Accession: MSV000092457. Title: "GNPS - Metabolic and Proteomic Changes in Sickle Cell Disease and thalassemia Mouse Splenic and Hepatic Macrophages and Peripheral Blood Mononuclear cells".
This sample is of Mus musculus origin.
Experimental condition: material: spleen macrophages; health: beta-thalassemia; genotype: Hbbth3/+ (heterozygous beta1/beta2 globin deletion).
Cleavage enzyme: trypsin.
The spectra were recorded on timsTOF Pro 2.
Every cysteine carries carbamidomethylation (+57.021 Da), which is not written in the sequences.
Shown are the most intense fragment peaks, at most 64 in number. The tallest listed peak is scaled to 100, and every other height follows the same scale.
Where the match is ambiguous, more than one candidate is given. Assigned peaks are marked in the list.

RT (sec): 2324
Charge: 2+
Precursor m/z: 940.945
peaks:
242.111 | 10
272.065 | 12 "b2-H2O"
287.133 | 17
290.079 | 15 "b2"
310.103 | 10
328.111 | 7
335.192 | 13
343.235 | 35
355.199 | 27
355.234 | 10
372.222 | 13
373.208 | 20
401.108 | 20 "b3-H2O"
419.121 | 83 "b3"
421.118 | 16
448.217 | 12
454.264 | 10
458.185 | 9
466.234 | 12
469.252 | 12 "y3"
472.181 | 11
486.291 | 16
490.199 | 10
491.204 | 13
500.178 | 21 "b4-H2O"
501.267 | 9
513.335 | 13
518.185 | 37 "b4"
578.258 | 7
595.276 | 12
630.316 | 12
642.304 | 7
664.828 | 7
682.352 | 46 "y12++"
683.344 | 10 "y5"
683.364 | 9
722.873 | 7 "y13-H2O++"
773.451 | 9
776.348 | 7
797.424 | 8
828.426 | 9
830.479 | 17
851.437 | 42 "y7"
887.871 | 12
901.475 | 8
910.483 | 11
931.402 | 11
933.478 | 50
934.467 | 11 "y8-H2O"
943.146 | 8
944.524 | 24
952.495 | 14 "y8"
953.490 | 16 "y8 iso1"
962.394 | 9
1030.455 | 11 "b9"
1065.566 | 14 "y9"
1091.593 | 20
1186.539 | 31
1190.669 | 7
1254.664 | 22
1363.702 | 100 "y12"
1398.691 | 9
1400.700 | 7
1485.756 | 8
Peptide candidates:
#1 ECEVPNSLTPADVFFR: 99%
PTMs: only the fixed ones
Chemical formula: C83H125N21O27S
Calculated mass: 1879.8774 Da
Cleavages seen: 8 of 15
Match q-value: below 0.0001
From protein: Nuclear pore complex protein Nup133 (Nup133, Q8R0G9)
Organism: Mus musculus
Measured neutral mass: 1879.875 Da
Residues whose order the peaks leave open: E1-C2, P5-S7, P10-A11, D12-V13, F14-R16